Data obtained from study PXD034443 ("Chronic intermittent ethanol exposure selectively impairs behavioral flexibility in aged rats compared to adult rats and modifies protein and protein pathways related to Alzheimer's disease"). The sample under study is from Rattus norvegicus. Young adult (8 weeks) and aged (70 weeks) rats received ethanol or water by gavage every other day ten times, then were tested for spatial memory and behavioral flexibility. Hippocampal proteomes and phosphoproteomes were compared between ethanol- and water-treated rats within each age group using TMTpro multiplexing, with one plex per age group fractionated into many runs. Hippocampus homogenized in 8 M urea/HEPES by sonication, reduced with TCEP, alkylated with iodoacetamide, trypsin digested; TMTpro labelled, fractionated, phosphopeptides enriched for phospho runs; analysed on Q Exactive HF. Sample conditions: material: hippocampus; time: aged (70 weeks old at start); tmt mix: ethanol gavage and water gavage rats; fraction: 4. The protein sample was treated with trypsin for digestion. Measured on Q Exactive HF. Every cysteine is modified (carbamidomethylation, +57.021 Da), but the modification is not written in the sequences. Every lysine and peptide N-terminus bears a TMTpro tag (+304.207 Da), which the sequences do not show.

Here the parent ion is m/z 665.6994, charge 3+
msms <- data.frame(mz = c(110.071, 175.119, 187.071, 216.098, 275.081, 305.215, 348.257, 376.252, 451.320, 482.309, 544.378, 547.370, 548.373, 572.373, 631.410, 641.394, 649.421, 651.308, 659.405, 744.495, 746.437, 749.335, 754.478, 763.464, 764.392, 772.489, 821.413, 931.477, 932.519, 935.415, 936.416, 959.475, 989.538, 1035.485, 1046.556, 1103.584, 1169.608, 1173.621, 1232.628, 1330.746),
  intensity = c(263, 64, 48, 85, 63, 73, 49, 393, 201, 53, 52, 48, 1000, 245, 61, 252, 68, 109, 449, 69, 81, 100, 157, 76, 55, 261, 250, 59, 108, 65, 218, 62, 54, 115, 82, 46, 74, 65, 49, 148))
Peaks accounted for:
- 451.320: y1
- 548.373: y2
- 649.421: y3
- 763.464: y4
- 376.252: b1
- 572.373: b3
- 659.405: b4
- 772.489: b5
- 932.519: b6
- 989.538: b7
- 1046.556: b8
- 1103.584: b9
- 1232.628: b10
- 631.410: y3-H2O
- 746.437: y4-NH3
- 641.394: b4-H2O
- 754.478: b5-H2O
- 348.257: a1
- 544.378: a3
- 744.495: a5
- 187.071: int. GE
- 216.098: int. NT
- 275.081: int. CGG
- 305.215: whole tag
Interpretation: APVSICGGGENTPK (confidence 99%)
Chemical formula: C73[13C]14H145N19[15N]4O27S
Explained intensity: 70%
Organism: Rattus norvegicus
Measured neutral mass: 1994.076 Da
Residues whose order the peaks leave open: P2-V3
Another precursor seems to contribute: ACDLGHVWACANASR, 3+, precursor 664.66. Ions: y1 175.119, b3 651.308, y7 749.335, b4 764.392, b5 821.413, y8 935.415